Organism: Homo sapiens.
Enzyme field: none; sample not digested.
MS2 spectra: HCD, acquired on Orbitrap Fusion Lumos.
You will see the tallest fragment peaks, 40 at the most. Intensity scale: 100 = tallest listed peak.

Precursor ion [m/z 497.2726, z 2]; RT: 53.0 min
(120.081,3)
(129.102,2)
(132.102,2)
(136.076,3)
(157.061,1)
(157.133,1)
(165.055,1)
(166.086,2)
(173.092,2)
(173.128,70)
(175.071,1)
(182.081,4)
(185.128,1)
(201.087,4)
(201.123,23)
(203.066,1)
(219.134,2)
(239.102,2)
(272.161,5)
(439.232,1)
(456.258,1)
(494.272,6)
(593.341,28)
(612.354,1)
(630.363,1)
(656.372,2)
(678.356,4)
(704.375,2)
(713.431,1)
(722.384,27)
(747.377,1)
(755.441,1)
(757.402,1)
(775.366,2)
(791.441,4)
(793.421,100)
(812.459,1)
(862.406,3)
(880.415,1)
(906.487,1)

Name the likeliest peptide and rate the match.
#1 SLAEVRVGY: 99%

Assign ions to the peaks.
- 182.081: y1 +Y
- 239.102: y2 +G
- 494.272: y4 +RV
- 593.341: y5 +V
- 722.384: y6 +E
- 793.421: y7 +A
- 201.123: b2 +SL
- 272.161: b3 +A
- 656.372: b6 +EVR
- 755.441: b7 +V
- 812.459: b8 +G
- 704.375: y6-H2O
- 173.128: a2
- 157.133: int. LA-CO
- 173.092: int. AE-CO
- 185.128: int. LA
- 201.087: int. AE
- 456.258: int. AEVR
- 136.076: Y immonium